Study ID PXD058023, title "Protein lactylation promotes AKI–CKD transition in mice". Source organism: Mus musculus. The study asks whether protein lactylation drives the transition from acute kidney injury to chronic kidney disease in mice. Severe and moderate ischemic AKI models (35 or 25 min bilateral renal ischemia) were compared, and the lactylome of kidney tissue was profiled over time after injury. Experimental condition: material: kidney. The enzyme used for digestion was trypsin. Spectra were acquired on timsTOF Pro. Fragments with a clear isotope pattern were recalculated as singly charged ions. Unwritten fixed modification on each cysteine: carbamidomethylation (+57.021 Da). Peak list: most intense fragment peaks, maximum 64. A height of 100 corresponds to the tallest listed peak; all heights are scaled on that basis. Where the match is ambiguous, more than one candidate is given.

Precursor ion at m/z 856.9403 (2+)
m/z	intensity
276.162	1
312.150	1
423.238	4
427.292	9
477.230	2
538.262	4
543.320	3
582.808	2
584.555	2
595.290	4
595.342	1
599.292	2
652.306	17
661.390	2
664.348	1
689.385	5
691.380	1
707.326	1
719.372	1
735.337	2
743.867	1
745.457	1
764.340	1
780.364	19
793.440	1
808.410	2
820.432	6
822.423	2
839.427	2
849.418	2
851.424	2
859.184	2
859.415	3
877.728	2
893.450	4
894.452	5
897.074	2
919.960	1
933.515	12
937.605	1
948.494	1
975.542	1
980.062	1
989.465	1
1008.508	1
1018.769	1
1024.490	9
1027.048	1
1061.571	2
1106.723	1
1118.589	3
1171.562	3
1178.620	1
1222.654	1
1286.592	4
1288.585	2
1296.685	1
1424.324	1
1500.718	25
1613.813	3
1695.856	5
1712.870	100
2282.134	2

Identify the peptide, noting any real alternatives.
VIK(+86.04)DFMIQGGDFTR - 0.90

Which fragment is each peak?
y2 = 276.16, y3 = 423.24, y4 = 538.26, y5 = 595.29, y6 = 652.31, y7 = 780.36, y8 = 893.45, y9 = 1024.49, y10 = 1171.56, y11 = 1286.59, y12 = 1500.72, y13 = 1613.81, b3 = 427.29, b5 = 689.39, b6 = 820.43, b7 = 933.52, b8 = 1061.57, b9 = 1118.59, a5 = 661.39, prec = 1712.87

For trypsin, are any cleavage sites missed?
Missed cleavages: none.

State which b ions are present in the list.
b3, b5, b6, b7, b8 and b9.

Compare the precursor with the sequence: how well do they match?
The theoretical m/z is 856.9374, which gives an error of +3.3 ppm.

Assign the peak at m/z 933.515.
That peak, m/z 933.515, is b7: the first 7 residues (VIKDFMI), charge 1+.